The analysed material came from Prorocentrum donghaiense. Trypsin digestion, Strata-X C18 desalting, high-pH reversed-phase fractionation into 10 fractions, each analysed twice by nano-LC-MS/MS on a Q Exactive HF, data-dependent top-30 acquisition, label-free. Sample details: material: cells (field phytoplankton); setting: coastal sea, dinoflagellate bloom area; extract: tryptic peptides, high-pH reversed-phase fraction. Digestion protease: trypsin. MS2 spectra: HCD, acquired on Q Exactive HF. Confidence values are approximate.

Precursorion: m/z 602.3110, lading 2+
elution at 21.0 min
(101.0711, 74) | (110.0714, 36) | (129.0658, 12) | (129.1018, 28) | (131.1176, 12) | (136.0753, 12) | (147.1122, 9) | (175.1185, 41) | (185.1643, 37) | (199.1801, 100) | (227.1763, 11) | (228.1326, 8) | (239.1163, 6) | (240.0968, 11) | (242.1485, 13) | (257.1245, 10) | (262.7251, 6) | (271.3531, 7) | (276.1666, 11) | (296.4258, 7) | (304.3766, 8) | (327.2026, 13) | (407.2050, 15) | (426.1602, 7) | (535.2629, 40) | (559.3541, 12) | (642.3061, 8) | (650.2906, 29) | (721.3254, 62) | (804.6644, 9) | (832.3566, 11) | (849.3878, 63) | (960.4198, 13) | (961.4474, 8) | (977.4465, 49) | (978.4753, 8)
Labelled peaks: {"175.1185": "y1 +R", "276.1666": "y2 +T", "407.2050": "y3 +M", "535.2629": "y4 +Q", "650.2906": "y5 +D", "721.3254": "y6 +A", "849.3878": "y7 +Q", "977.4465": "y8 +Q", "227.1763": "b2 +LL", "832.3566": "y7-NH3", "960.4198": "y8-NH3", "199.1801": "a2", "242.1485": "internal LQ", "257.1245": "internal QQ", "101.0711": "imm Q"}
Proposed peptide: LLQQADQMTR
Reliability: 99%
Alternative assignments: nothing close
Elemental formula: C49H86N16O17S | Monoisotopic mass: 1202.6078 Da